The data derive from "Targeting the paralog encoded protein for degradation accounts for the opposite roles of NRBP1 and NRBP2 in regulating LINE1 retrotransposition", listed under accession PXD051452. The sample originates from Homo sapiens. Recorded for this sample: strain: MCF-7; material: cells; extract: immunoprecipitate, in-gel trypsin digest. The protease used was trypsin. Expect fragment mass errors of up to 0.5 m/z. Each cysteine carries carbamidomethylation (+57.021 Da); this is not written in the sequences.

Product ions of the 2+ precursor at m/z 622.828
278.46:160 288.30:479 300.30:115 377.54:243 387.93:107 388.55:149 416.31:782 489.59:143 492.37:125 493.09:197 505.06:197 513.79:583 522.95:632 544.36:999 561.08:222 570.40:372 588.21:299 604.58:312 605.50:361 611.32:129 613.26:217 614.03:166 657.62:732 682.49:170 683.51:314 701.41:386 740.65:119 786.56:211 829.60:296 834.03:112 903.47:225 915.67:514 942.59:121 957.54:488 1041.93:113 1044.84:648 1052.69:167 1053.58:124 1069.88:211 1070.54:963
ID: SIQ(+0.98)EELQQLR (prob. 0.99)
PTMs: deamidation on Q3; Formula: C52H89N15O20; Calculated monoisotopic mass: 1243.6408 Da; Share of listed intensity explained: 62%; Precursor neutral mass: 1243.641 Da
Peak identities: 288.30 y2 | 416.31 y3 | 522.95 y8^2 | 544.36 y4 | 570.40 b5-H2O or y9-H2O^2 | 588.21 b5 | 657.62 y5 | 701.41 b6 | 786.56 y6 | 829.60 b7 | 915.67 y7 | 957.54 b8 | 1044.84 y8 | 1052.69 b9-H2O | 1070.54 b9